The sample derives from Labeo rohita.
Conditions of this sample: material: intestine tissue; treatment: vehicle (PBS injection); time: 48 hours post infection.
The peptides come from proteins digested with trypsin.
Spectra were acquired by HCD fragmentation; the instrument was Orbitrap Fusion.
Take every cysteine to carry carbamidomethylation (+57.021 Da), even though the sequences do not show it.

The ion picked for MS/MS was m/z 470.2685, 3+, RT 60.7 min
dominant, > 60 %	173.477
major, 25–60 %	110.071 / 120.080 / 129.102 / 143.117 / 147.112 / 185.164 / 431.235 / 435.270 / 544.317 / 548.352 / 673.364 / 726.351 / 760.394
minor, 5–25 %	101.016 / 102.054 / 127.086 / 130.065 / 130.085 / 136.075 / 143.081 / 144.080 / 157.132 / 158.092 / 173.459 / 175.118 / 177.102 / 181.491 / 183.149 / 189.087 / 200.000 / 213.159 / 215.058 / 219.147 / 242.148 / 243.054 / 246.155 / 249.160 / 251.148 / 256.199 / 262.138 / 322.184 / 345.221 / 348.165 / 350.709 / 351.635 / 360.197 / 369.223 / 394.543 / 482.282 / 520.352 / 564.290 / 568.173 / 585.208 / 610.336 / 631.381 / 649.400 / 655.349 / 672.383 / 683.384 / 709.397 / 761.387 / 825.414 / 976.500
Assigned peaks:
431.235  y4
544.317  y5
435.270  b4
110.071  imm H
760.394  y7
548.352  b5
673.364  y6
360.197  y3
175.118  y1
102.054  imm E
251.148  b2
655.349  y6-H2O
246.155  y2
158.092  y1-NH3
649.400  b6
Sequence: HLLALTSELANAR
Confidence in the match: 0.99
Error: +0.2 ppm; Matched intensity: 32%; Stretches of unproven order: H1-L2, L3-A4